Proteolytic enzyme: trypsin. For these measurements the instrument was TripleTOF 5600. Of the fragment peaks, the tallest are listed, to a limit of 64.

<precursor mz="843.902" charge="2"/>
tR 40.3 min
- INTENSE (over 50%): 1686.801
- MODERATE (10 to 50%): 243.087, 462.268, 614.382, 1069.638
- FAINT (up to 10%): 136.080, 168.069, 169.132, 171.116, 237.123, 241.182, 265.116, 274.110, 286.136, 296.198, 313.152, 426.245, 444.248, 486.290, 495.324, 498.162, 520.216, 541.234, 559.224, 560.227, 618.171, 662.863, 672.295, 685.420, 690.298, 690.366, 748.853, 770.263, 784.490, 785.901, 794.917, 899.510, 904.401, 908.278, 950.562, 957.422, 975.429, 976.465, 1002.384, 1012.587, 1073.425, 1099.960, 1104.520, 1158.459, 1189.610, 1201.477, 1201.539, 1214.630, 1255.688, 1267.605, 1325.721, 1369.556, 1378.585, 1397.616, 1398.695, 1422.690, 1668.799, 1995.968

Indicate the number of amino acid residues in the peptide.
Its length is 16 residues.

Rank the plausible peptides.
TYS[Phospho]GEGLDVAKPVVAT (99%)

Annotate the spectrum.
y5 at 486.290 | y6 at 614.382 | y7 at 685.420 | y8 at 784.490 | y9 at 899.510 | y10 at 1012.587 | y11 at 1069.638 | y13 at 1255.688 | y14 at 1422.690 | b2 at 265.116 | b5 at 618.171 | b9 at 1002.384 | b10 at 1073.425 | b13 at 1397.616 | b14²⁺ at 748.853 | y14-H3PO4²⁺ at 662.863 | b7-H3PO4 at 690.298 | b7-H2O at 770.263 | b9-H3PO4 at 904.401 | b10-H3PO4 at 975.429 | a2 at 237.123 | parent-H3PO4²⁺ at 794.917 | parent at 1686.801 | internal PVV at 296.198

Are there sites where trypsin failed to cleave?
The peptide contains none.